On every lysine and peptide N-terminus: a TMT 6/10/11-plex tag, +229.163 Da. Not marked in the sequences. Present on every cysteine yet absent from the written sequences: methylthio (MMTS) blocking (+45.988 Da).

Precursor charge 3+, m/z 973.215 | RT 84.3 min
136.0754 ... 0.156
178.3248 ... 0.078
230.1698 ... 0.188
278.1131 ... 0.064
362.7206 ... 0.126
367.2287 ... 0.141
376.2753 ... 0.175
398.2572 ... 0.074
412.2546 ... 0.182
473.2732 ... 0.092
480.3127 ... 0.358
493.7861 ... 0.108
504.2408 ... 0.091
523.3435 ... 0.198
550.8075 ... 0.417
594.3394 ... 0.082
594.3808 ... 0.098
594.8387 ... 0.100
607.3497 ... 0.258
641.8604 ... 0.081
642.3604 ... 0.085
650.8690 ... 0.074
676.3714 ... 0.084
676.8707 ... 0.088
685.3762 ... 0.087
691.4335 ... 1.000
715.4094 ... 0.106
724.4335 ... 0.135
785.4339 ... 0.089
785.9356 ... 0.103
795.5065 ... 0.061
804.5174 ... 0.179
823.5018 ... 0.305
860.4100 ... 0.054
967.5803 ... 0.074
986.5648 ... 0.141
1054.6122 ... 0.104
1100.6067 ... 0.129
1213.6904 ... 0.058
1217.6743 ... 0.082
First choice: HLPFVYNLSSISIYSYLPAFK
Confidence in the match: 99%
Next best: -
Molecular formula: C137[13C]8H215N27[15N]2O34 | Theoretical neutral mass: 2916.6195 Da | Explained intensity: 86% | Backbone bonds with an ion: 16 of 20 | Protein's organism: Mus musculus | Neutral mass: 2916.623 Da | Stretches of unproven order: P3-F4, S10-I13
Assigned peaks:
136.0754 ... 0.156 <Y immonium>
178.3248 ... 0.078 <?>
230.1698 ... 0.188 <intact tag>
278.1131 ... 0.064 <internal YN>
362.7206 ... 0.126 <b4^2>
367.2287 ... 0.141 <b1>
376.2753 ... 0.175 <y1>
398.2572 ... 0.074 <?>
412.2546 ... 0.182 <b5^2>
473.2732 ... 0.092 <?>
480.3127 ... 0.358 <b2>
493.7861 ... 0.108 <b6^2>
504.2408 ... 0.091 <?>
523.3435 ... 0.198 <y2>
550.8075 ... 0.417 <b7^2>
594.3394 ... 0.082 <?>
594.3808 ... 0.098 <y3>
594.8387 ... 0.100 <?>
607.3497 ... 0.258 <b8^2>
641.8604 ... 0.081 <b9-H2O^2>
642.3604 ... 0.085 <b9-H2O^2+i>
650.8690 ... 0.074 <b9^2>
676.3714 ... 0.084 <?>
676.8707 ... 0.088 <?>
685.3762 ... 0.087 <b10-H2O^2>
691.4335 ... 1.000 <y4>
715.4094 ... 0.106 <?>
724.4335 ... 0.135 <b4>
785.4339 ... 0.089 <b12-H2O^2>
785.9356 ... 0.103 <b12-H2O^2+i>
795.5065 ... 0.061 <a5>
804.5174 ... 0.179 <y5>
823.5018 ... 0.305 <b5>
860.4100 ... 0.054 <?>
967.5803 ... 0.074 <y6>
986.5648 ... 0.141 <b6>
1054.6122 ... 0.104 <y7>
1100.6067 ... 0.129 <b7>
1213.6904 ... 0.058 <b8>
1217.6743 ... 0.082 <y8>

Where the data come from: Source species: Mus musculus. Sample conditions: strain: C57BL/6J; material: quadriceps muscle; extract: TiO2 phosphopeptide enrichment (acetyl-lysine flow-through); sex: female; mixed groups: young, aged, aged + Corylin, pooled reference. The protease here was trypsin. The data come from Orbitrap Fusion Lumos.